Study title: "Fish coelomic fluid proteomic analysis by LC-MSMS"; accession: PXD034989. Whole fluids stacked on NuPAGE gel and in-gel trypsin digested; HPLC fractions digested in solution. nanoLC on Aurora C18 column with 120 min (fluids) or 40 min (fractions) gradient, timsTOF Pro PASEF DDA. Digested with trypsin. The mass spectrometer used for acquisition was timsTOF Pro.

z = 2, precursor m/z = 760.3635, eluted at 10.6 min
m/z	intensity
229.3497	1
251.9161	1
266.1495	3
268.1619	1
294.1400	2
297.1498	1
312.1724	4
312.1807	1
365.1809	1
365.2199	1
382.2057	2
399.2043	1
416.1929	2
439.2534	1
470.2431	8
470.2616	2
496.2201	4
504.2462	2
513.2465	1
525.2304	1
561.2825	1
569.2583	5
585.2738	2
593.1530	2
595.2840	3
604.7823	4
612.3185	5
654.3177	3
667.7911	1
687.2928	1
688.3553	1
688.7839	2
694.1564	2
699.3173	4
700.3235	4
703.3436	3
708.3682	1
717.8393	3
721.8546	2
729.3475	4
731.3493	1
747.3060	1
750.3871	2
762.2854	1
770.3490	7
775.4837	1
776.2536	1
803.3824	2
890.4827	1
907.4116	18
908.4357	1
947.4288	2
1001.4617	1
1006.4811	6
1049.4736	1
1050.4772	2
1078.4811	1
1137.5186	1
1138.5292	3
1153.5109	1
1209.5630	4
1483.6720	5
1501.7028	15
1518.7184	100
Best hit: NPVAMVHANDGTHR at M+1 - highly likely, 90%
PTMs: none | Matched intensity: 69% | Neutral mass: 1518.712 Da (M+1 peak) | Order not fixed by the main ion series: N1-P2, G11-T12, H13-R14
Peak assignments:
mz,ion
294.1400,b3-NH3
312.1807,y2
365.1809,b4-NH3
382.2057,b4
399.2043,internal PVAM
470.2431,y4
496.2201,b5-NH3
513.2465,b5
569.2583,y10^2
585.2738,y5
595.2840,b6-NH3
604.7823,y11^2
612.3185,b6
654.3177,y12^2
699.3173,y6
700.3235,y6 M+1
770.3490,y7
803.3824,b8-NH3
907.4116,y8
1006.4811,y9
1049.4736,b10
1050.4772,b10 M+1
1137.5186,y10
1138.5292,y10 M+1
1518.7184,p